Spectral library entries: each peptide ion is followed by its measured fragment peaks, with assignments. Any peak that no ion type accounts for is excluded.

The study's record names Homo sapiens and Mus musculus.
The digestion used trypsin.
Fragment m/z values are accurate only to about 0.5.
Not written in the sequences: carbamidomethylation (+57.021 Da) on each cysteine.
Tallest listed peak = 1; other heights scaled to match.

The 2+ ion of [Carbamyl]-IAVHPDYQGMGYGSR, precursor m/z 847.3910
676.48; 0.130 (b6)
684.62; 0.466 (y12^2)
734.12; 0.107 (y13^2)
769.57; 0.291 (y14^2)
1018.58; 0.178 (y9)
1230.64; 1.000 (y11)
1231.68; 0.753 (y11 13C)
1367.71; 0.160 (y12)
1368.67; 0.102 (y12 13C)
Conf.: fairly confident

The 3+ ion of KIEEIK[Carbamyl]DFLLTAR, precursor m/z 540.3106
246.16; 0.093 (y2)
347.25; 0.507 (y3)
360.90; 0.064 (y6^2)
371.23; 0.052 (b3)
392.90; 0.146 (b6^2)
442.38; 0.080 (y4-18)
450.41; 0.096 (b7^2)
460.36; 0.975 (y4)
461.32; 0.207 (y4 13C)
523.95; 0.533 (b8^2)
573.43; 0.370 (y5)
580.54; 1.000 (b9^2)
613.43; 0.098 (b5)
637.06; 0.580 (b10^2)
687.62; 0.250 (b11^2)
714.14; 0.066 (b12-18^2)
720.50; 0.062 (y6)
784.51; 0.046 (b6)
835.54; 0.144 (y7)
836.59; 0.057 (y7 13C)
899.55; 0.099 (b7)
900.53; 0.045 (b7 13C)
1046.62; 0.135 (b8)
1047.69; 0.053 (b8 13C)
Conf.: fairly confident

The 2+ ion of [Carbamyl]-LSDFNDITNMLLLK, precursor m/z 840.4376
260.16; 0.159 (y2)
373.33; 0.202 (y3)
617.50; 0.157 (y5)
731.48; 0.300 (y6)
762.68; 1.000 (y13^2)
831.72; 0.294 (p-18^2)
832.63; 0.909 (y7)
833.64; 0.323 (y7 13C)
1060.73; 0.265 (y9)
1194.72; 0.266 (b10)
1307.64; 0.300 (b11)
1420.60; 0.521 (b12)
1533.83; 0.543 (b13)
Conf.: fairly confident